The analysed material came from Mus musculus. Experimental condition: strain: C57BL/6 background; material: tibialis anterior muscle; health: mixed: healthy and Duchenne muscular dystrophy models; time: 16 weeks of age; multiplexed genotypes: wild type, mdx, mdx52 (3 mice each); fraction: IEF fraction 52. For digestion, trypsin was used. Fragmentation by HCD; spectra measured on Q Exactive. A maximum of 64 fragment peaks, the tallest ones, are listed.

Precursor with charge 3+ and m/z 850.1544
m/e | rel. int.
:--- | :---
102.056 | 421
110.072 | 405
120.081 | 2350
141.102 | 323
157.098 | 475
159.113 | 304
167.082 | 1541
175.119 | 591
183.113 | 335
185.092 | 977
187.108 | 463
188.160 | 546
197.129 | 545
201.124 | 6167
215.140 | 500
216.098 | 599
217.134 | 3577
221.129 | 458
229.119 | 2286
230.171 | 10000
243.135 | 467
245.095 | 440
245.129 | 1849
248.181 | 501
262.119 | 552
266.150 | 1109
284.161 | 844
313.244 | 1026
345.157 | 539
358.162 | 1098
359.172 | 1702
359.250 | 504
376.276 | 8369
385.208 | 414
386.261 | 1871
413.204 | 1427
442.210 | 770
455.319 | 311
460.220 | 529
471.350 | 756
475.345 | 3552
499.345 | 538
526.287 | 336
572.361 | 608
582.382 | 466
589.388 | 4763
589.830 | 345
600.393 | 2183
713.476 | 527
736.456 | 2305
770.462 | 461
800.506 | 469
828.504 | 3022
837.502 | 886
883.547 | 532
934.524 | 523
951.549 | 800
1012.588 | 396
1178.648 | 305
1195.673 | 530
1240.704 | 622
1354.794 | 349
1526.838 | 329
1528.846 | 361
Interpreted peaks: 376.276: y1; 475.345: y2; 589.388: y3; 736.456: y4; 837.502: y5; 951.549: y6; 1195.673: y8; 229.119: b2; 358.162: b3; 828.504: b5; 1012.588: b7; 1240.704: b9; 359.250: y1-NH3; 572.361: y3-NH3; 934.524: y6-NH3; 1178.648: y8-NH3; 589.830: y8-NH3 2+; 201.124: a2; 800.506: a5; 157.098: internal PS-CO; 159.113: internal SV-CO; 167.082: internal PS-H2O; 185.092: internal PS; 187.108: internal SV; 215.140: internal IE-CO; 216.098: internal NT; 217.134: internal PF-CO; 243.135: internal IE; 245.129: internal PF; 262.119: internal FN; 266.150: internal PSV-H2O; 284.161: internal PSV; 359.172: internal PFN; 413.204: internal PSVE; 455.319: internal K(tmt)P; 460.220: internal PFNT; 471.350: internal IK(tmt); 526.287: internal PSVEL; 582.382: internal EIK(tmt)-H2O; 600.393: internal EIK(tmt); 713.476: internal IEIK(tmt); 102.056: Imm-E; 120.081: Imm-F; 230.171: tag ion
Proposed peptides:
1. DIEIK(tmt)PSVELPFNTFNVK(tmt) - almost certain, 99%
Monoisotopic mass: 2547.4354 Da | Precursor mass error: +2.3 ppm | Protein: Titin (Ttn, A2ASS6) | Species: Mus musculus | Neutral mass: 2547.441 Da | Residues whose order the peaks leave open: D1-I2, I4-K5, P6-S7, V8-E9, P11-F12